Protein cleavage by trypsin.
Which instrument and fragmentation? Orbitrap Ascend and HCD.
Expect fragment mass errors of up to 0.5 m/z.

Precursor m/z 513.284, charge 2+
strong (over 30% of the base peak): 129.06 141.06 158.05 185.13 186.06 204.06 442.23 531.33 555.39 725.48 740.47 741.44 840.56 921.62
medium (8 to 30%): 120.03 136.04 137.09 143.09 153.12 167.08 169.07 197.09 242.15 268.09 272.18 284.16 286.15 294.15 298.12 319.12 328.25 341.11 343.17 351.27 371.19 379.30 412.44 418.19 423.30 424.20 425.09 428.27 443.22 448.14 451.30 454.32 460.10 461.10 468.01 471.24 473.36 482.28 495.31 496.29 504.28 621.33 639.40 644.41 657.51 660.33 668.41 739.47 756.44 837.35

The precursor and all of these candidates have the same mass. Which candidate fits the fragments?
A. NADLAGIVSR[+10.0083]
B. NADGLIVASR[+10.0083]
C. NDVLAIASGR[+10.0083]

Answer: B (NADGLIVASR[+10.0083]). Matched b and y ions: 6 for A, 10 for B and 3 for C.

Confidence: very strong, 99%
Peaks accounted for: 185.13 [y1]; 272.18 [y2]; 343.17 [y3]; 442.23 [y4]; 555.39 [y5]; 668.41 [y6]; 725.48 [y7]; 840.56 [y8]; 186.06 [b2]; 471.24 [b5]; 167.08 [y1-H2O]; 169.07 [b2-NH3]; 284.16 [b3-NH3]; 341.11 [b4-NH3]; 158.05 [a2]; 504.28 [parent-H2O^2+]; 443.22 [y4 isotope]